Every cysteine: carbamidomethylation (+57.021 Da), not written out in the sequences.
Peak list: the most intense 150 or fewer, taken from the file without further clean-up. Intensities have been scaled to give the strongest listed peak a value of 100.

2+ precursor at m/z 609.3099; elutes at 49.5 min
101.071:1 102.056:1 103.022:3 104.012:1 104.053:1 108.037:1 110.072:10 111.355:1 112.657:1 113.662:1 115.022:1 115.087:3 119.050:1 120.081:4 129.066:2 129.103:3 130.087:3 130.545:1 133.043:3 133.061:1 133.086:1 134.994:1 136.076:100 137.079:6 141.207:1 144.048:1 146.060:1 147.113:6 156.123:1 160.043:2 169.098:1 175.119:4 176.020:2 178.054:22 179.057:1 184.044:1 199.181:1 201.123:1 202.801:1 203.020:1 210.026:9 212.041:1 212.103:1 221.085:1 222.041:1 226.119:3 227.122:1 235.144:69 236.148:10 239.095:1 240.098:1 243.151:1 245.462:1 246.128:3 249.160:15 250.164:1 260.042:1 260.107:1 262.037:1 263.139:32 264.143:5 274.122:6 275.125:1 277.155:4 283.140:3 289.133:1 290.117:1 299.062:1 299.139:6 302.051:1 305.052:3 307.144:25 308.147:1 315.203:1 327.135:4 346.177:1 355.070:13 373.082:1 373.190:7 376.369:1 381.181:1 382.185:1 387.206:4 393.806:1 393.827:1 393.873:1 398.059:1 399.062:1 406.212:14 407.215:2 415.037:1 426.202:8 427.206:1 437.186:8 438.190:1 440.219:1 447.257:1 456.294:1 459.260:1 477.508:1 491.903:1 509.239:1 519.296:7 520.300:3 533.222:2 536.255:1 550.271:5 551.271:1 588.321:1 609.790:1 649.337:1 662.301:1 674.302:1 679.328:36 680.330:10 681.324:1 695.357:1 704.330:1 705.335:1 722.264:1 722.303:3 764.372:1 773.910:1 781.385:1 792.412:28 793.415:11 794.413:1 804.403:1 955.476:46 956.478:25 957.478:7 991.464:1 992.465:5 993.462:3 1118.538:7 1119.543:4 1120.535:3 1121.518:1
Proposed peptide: VYYICIVCK - 99%
Elemental formula: C56H88N12O14S2
Calculated monoisotopic mass: 1216.5984 Da
Intensity explained: 78%
Source protein: Transcriptional regulator Kaiso (ZBTB33, Q86T24)
Taxon: Homo sapiens
Neutral mass: 1216.605 Da
Order not shown by the fragments: none
Ion assignments: 136.076 immonium Y | 235.144 a2+ | 955.476 y7+ | 679.328 y5+ | 263.139 b2+ | 792.412 y6+ | 307.144 y2+ | 956.478 y7+ 13C | 249.160 int YI-CO | 406.212 y3+ | 793.415 y6+ 13C | 680.330 y5+ 13C | 236.148 a2+ 13C | 426.202 b3+ | 437.186 int YIC | 1118.538 y8+ | 957.478 y7+ 13C2 | 373.190 int CIV | 519.296 y4+ | 274.122 int IC | 299.139 int YY-CO | 137.079 immonium Y 13C | 147.113 y1+ | 550.271 int YICI | 264.143 b2+ 13C | 1119.543 y8+ 13C | 387.206 int ICI | 327.135 int YY | 277.155 int YI | 246.128 int IC-CO | 133.043 immonium C(cam) | 520.300 y4+ 13C | 130.087 y1-NH3+ | 129.103 y1-H2O+ | 533.222 int CIVC | 407.215 y3+ 13C | 289.133 y2-H2O+ | 275.125 int IC 13C | 662.301 y5-NH3+ | 290.117 y2-NH3+ | 794.413 y6+ 13C2 | 427.206 b3+ 13C | 551.271 int YICI 13C | 250.164 int YI-CO 13C | 438.190 int YIC 13C | 308.147 y2+ 13C | 440.219 int YYI | 260.107 int VC

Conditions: Species of origin: Homo sapiens. The sample: strain: U2OS; material: cells; method: Q Exactive HF; fraction: F2. The digest was prepared with trypsin. Spectra were acquired by HCD fragmentation.